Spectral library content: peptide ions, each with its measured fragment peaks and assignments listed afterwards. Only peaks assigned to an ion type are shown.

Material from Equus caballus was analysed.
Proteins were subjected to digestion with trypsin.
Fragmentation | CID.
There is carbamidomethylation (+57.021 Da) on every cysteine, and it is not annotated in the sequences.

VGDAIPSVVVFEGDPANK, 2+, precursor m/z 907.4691
72.081, 8 imm. V; 86.096, 4 imm. L/I; 147.112, 4 y1+; 187.106, 3 int. SV; 244.127, 3 a3+; 272.123, 17 b3+
315.164, 7 y3-NH3+; 343.162, 54 b4+; 357.176, 39 int. GDAI; 383.227, 3 int. PSVV; 412.219, 6 y4-NH3+; 428.251, 48 a5+
429.247, 13 y4+; 438.231, 8 b5-H2O+; 456.246, 100 b5+; 553.298, 3 b6+; 601.294, 10 y6+; 622.313, 3 b7-H2O+
679.851, 27 y13++; 730.330, 4 y7+; 739.397, 4 b8+; 877.401, 4 y8+; 976.474, 11 y9+; 1075.538, 4 y10+
1341.663, 4 y13-NH3+; 1358.694, 75 y13+; 1385.694, 3 b14+
Assignment confidence: 99%

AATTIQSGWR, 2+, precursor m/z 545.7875
86.096, 19 imm. L/I; 143.081, 34 b2+; 244.130, 38 b3+; 316.186, 24 int. TTI; 327.170, 21 b4-H2O+; 345.179, 10 b4+
387.227, 8 int. ATTI; 418.222, 17 y3+; 440.244, 18 b5-H2O+; 474.746, 87 y8++; 505.261, 8 y4+; 536.779, 100 parent-H2O++
633.313, 62 y5+; 746.393, 40 y6+; 847.428, 26 y7+; 948.490, 33 y8+
Assignment confidence: 99%